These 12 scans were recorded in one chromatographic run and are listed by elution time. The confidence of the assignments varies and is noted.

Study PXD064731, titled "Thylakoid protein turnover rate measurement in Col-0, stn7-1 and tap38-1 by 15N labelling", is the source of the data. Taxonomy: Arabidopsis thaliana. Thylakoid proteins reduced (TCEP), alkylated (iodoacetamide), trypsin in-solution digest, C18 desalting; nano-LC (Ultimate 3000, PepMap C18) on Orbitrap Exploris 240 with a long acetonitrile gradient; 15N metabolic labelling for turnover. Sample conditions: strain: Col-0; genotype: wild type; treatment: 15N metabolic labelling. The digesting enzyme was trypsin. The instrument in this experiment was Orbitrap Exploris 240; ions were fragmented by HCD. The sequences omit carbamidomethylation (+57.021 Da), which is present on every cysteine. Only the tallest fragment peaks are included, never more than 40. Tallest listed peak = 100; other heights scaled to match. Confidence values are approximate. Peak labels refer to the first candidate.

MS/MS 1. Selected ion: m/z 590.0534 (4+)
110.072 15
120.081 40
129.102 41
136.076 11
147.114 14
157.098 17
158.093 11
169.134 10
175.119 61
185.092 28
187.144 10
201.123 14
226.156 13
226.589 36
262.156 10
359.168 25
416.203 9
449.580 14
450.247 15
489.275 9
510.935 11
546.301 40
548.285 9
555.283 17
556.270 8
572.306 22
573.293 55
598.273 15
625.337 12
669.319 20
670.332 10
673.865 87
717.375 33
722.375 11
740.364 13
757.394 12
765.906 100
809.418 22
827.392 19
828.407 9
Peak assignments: 175.119: y1 +R | 625.337: y11++ | 673.865: y12++ +P | 449.580: y12+++ | 717.375: y13++ +S | 765.906: y14++ +P | 510.935: y14+++ | 809.418: y15++ +S | 226.156: b2 +PK | 598.273: b6 | 669.319: b7 +A | 740.364: b8 +A | 827.392: b9 +S | 158.093: y1-NH3 | 548.285: y4-NH3 | 757.394: y14-NH3++ | 157.098: internal-SP-CO | 185.092: internal-SP | 136.076: imm(Y)
Proposed sequence: PKEDGAAASPSPSSRPASVVQYR
Certainty: 0.90
PTMs: none
Chemical formula: C100H161N31O35
Precursor mass error: +3.1 ppm

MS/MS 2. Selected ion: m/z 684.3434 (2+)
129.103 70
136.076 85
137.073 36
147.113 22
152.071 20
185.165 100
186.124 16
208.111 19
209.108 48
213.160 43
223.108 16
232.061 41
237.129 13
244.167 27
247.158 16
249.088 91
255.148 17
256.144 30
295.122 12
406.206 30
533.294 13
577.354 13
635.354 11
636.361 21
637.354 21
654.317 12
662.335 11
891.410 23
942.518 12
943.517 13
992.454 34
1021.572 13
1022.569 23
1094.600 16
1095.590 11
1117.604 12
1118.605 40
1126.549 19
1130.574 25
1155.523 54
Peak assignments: 147.113: y1 +K | 533.294: y5 | 662.335: y6 +Q(deam) | 891.410: y8 +ND | 992.454: y9 +T | 1155.523: y10 +Y | 213.160: b2 +LV | 129.103: y1-H2O | 185.165: a2 | 136.076: imm(Y)
Proposed sequence: LVYTNDQ(deam)GETVK
Certainty: 0.90
Other possibilities: LVYTN(deam)DQGETVK - 0.05
Localization is not certain.
PTMs: deamidation on Q7
Chemical formula: C59H94N14O23
Precursor mass error: +7.8 ppm

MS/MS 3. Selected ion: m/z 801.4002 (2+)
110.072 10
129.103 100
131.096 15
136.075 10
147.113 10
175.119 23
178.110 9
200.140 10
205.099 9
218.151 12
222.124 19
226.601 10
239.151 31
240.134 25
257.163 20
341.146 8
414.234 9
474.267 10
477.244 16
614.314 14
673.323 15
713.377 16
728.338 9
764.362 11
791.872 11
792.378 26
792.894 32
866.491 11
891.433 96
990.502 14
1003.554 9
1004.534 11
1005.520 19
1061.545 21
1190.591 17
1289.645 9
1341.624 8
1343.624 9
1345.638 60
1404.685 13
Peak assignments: 147.113: y1 +K | 218.151: y2 +A | 477.244: y4 +GW(ox) | 764.362: y7 +TAD | 1345.638: y12 | 673.323: y12++ | 257.163: b2 +KQ | 728.338: b13++ | 129.103: y1-H2O | 200.140: y2-H2O | 239.151: b2-H2O | 240.134: b2-NH3 | 792.894: prec-NH3++ | 341.146: internal-QPD | 414.234: internal-LQTA
Proposed sequence: KQPDQLQTADGW(ox)AK
Certainty: 0.40

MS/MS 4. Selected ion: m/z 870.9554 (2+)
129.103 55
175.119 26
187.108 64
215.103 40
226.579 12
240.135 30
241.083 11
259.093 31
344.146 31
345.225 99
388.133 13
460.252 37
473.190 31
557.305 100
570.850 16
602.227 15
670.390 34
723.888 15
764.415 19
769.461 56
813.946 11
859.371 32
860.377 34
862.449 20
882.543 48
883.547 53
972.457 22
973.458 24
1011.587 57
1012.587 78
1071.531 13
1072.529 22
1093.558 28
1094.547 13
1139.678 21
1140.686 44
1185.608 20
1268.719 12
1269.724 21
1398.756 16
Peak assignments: 175.119: y1 +R | 345.225: y3 +GI | 460.252: y4 +N(deam) | 557.305: y5 +P | 670.390: y6 +L | 769.461: y7 +V | 882.543: y8 +I | 1011.587: y9 +E | 1139.678: y10 +K | 1268.719: y11 +E | 215.103: b2 +DV | 344.146: b3 +E | 473.190: b4 +E | 602.227: b5 +E | 859.371: b7 +KE | 972.457: b8 +I | 1071.531: b9 +V | 187.108: a2 | 862.449: prec-NH3++ | 241.083: internal-EE-H2O | 259.093: internal-EE | 388.133: internal-EEE | 860.377: b7 13C | 883.547: y8 13C | 973.458: b8 13C
Proposed sequence: DVEEEKEIVLPN(deam)GIR
Certainty: 0.99
PTMs: deamidation on N12
Chemical formula: C75H125N19O28
Precursor mass error: +1.2 ppm

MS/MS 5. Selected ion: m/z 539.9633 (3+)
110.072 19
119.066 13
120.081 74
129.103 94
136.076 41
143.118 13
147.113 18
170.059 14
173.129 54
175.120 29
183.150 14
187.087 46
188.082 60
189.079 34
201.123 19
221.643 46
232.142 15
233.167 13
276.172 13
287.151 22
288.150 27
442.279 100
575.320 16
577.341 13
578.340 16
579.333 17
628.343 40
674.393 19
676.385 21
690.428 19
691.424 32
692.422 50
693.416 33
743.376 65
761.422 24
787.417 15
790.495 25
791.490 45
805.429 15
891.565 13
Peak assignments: 175.120: y1 +R | 232.142: y2 +G | 442.279: y4 +PI | 221.643: y4++ | 628.343: y6 +GE | 743.376: y7 +D | 575.320: b5 | 674.393: b6 +V | 761.422: b7 +S | 120.081: imm(F)
Proposed sequence: KAFIDVSIDGEPIGR as its M+1 isotope
Certainty: 0.99
PTMs: none
Chemical formula: C72H117N19O23

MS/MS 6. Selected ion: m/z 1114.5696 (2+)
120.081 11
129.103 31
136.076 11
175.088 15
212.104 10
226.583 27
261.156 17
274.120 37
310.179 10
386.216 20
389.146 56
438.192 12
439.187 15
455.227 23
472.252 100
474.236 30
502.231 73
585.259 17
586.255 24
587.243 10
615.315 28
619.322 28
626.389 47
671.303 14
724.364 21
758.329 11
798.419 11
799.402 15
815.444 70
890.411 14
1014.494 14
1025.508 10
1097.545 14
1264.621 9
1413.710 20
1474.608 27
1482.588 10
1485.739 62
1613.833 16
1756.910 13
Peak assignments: 261.156: y2 +NK | 472.252: y4 +PN | 619.322: y5 +F | 815.444: y7 +PV | 1485.739: y14 | 1613.833: y15 +K | 274.120: b2 +W(ox)A | 389.146: b3 +D | 502.231: b4 +I | 615.315: b5 +I | 1413.710: b13 | 1756.910: b16 +PVF | 129.103: y1-H2O | 455.227: y4-NH3 | 798.419: y7-NH3 | 1014.494: y9-NH3 | 175.088: a1 | 474.236: a4 | 212.104: internal-PN | 120.081: imm(F)
Proposed sequence: W(ox)ADIIKPGSVNTDPVFPNNK
Certainty: 0.40

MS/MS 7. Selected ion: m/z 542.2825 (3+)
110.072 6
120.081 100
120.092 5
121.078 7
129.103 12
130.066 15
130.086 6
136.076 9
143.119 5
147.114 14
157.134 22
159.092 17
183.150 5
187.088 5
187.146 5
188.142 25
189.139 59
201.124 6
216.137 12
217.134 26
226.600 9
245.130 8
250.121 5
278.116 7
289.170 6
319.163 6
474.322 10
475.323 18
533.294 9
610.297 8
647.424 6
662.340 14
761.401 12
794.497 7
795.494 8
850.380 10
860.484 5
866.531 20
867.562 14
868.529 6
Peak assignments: 147.114: y1 +K | 319.163: y3 +GD | 533.294: y5 +TI | 662.340: y6 +E | 761.401: y7 +V | 860.484: y8 +V | 278.116: b2 +NY | 129.103: y1-H2O | 130.086: y1-NH3 | 250.121: a2 | 120.081: imm(F) | 136.076: imm(Y)
Proposed sequence: NYEPFIVVETIGDK as its M+1 isotope
Certainty: 0.99
PTMs: none
Chemical formula: C75H114N16O24

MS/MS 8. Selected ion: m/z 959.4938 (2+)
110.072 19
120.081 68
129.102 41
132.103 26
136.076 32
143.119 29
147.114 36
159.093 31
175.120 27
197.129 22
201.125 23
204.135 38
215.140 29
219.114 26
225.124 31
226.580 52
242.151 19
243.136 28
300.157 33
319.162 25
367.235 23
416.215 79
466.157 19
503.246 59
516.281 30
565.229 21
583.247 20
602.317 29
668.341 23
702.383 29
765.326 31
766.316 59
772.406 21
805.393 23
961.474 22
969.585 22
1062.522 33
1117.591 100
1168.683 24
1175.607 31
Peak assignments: 147.114: y1 +K | 204.135: y2 +G | 805.393: y7 | 961.474: y9 +GV | 1062.522: y10 +T | 1175.607: y11 +L | 242.151: b3 +GAL | 129.102: y1-H2O | 159.093: imm(W)
Proposed sequence: GALSVEWLTGVTWQDAGK
Certainty: 0.80

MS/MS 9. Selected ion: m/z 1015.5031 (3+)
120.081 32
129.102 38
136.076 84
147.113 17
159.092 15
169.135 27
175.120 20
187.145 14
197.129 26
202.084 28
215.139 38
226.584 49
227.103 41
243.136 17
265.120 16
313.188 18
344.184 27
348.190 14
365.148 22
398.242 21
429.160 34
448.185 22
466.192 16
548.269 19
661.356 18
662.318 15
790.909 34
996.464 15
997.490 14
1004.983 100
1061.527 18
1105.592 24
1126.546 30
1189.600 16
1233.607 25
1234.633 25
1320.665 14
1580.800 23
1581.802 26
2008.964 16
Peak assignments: 147.113: y1 +K | 348.190: y3 +SN | 548.269: y5 +AE | 661.356: y6 +I | 1189.600: y11 | 1580.800: y14 +PFF | 790.909: y14++ | 2008.964: y18 | 1004.983: y18++ | 1061.527: y19++ +I | 202.084: b2 +NS | 365.148: b3 +Y | 466.192: b4 +T | 129.102: y1-H2O | 996.464: y18-NH3++ | 448.185: b4-H2O | 662.318: b6-H2O | 187.145: internal-TL-CO | 197.129: internal-TL-H2O | 215.139: internal-TL | 227.103: internal-PE | 243.136: internal-IE | 265.120: internal-YT | 344.184: internal-TIE | 120.081: imm(F) | 136.076: imm(Y) | 1581.802: y14 13C
Proposed sequence: NSYTLTIEIPESDPFFGDKLDIAESNK as its M+1 isotope
Certainty: 0.90
PTMs: none
Chemical formula: C136H207N31O48

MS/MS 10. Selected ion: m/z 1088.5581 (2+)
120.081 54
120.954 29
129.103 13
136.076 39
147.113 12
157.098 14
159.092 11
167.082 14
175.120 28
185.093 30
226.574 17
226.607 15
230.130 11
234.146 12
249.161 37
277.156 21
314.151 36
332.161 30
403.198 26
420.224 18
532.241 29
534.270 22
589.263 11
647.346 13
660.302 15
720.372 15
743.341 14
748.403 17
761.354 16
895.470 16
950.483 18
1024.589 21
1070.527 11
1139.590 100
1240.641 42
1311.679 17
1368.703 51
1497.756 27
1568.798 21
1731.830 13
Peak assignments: 147.113: y1 +K | 234.146: y2 +S | 420.224: y3 +W | 534.270: y4 +N | 748.403: y6 +TL | 895.470: y7 +F | 1139.590: y9 +PF | 1240.641: y10 +T | 1311.679: y11 +A | 1368.703: y12 +G | 1497.756: y13 +E | 277.156: b2 +LY | 129.103: y1-H2O | 403.198: y3-NH3 | 249.161: a2 | 157.098: internal-PS-CO | 167.082: internal-PS-H2O | 185.093: internal-PS | 314.151: internal-PSF-H2O | 332.161: internal-PSF | 532.241: internal-PSFAE | 589.263: internal-PSFAEG | 720.372: internal-PFFTLN | 120.081: imm(F) | 136.076: imm(Y) | 159.092: imm(W)
Proposed sequence: LYPSFAEGATPFFTLNWSK
Certainty: 0.90
PTMs: none
Chemical formula: C106H146N22O28
Precursor mass error: +15.6 ppm

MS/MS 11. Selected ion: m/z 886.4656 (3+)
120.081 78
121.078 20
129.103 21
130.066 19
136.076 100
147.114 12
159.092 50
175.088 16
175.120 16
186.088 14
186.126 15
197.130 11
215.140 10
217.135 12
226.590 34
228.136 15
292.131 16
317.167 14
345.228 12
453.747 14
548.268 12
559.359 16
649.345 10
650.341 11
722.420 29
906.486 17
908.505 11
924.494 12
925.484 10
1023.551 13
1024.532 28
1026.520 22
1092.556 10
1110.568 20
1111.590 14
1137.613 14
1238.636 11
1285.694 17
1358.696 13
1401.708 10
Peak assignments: 175.120: y1 +R | 345.228: y3 +GL | 559.359: y5 +TI | 722.420: y6 +Y | 924.494: y7 +W(ox) | 1110.568: y8 +W | 1238.636: y9 +Q | 1401.708: y10 +Y | 186.088: b3 +GGA | 906.486: y7-H2O | 453.747: y7-H2O++ | 1092.556: y8-H2O | 197.130: internal-PV | 215.140: internal-TI | 228.136: internal-NI | 292.131: internal-YQ | 136.076: imm(Y) | 159.092: imm(W)
Proposed sequence: GGALGPVNIAYSGVYQWW(ox)YTIGLR
Certainty: 0.25
Other possibilities: GGALGPVNIAYSGVYQW(ox)WYTIGLR - 0.15
Localization is not certain.

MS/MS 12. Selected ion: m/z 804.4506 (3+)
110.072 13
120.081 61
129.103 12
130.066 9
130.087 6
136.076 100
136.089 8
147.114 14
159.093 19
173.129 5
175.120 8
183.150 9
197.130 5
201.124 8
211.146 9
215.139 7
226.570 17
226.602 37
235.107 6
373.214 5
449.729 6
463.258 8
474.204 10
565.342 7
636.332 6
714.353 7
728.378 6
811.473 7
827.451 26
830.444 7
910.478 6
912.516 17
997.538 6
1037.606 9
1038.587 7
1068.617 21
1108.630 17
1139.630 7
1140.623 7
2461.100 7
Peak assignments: 147.114: y1 +K | 197.130: y3++ +FV | 565.342: y5 +TA | 811.473: y7 +FV | 912.516: y8 +T | 1068.617: y10 +GV | 1139.630: y11 +A | 211.146: b2 +LP | 728.378: b6 | 827.451: b7 +V | 1037.606: b9 +PL | 1108.630: b10 +A | 129.103: y1-H2O | 130.087: y1-NH3 | 1140.623: y21-NH3++ | 183.150: a2 | 173.129: internal-VT-CO | 201.124: internal-VT | 120.081: imm(F) | 136.076: imm(Y) | 159.093: imm(W)
Proposed sequence: LPWM(ox)LAVPLAYAGVTFVTAFVK as its M+1 isotope
Certainty: 0.70
Other possibilities: LPW(ox)MLAVPLAYAGVTFVTAFVK as its M+1 isotope - 0.30
Localization is not certain.